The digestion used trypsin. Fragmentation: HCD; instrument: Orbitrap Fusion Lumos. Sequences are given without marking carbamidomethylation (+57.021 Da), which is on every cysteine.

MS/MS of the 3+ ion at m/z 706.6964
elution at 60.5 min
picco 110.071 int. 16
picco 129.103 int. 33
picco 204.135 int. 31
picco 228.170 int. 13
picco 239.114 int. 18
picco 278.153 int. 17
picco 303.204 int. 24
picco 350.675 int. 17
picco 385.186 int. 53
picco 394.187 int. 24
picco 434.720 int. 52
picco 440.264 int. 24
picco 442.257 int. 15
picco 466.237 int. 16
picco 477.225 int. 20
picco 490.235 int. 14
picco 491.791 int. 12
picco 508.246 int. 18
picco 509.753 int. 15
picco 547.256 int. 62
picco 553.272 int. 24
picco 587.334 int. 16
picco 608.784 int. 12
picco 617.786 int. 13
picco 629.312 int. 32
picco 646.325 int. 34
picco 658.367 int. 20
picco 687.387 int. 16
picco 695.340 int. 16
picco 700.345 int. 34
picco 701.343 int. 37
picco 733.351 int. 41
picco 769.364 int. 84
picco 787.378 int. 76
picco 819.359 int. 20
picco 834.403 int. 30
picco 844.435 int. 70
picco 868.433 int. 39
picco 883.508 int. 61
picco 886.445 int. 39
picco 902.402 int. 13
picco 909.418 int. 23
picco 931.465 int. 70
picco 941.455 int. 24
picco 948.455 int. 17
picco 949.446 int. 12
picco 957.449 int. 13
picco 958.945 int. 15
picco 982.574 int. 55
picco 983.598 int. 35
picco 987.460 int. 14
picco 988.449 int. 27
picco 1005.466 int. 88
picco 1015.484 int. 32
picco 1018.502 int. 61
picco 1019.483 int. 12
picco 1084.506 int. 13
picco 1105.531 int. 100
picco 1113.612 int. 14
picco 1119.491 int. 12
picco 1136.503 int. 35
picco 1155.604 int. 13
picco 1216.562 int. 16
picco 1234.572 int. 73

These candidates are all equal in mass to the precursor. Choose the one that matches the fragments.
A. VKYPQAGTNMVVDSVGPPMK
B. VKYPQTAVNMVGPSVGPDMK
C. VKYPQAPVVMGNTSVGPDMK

The answer is C. Matches among the b and y ions: 3 for A, 7 for B and 16 for C.

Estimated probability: 99%
Interpreted peaks:
129.103  y1-H2O
228.170  b2
278.153  y2
442.257  b8++
490.235  y4
491.791  b9++
547.256  y5
646.325  y6
687.387  b6
733.351  y7
834.403  y8
883.508  b8
948.455  y9
982.574  b9
987.460  y10-H2O
988.449  y10-NH3
1005.466  y10
1113.612  b10
1119.491  y11-NH3
1136.503  y11
Further peaks fit a co-eluting peptide: HTFSGVASVESSSGEAFHVGK/3 at m/z 707.34, with y2 204.135, b2 239.114, y3 303.204, y4 440.264, y5 587.334, y6 658.367, b7 700.345, b8 787.378, y8 844.435, b9 886.445, y9 931.465, b10 1015.484, y10 1018.502, y11 1105.531, y12 1234.572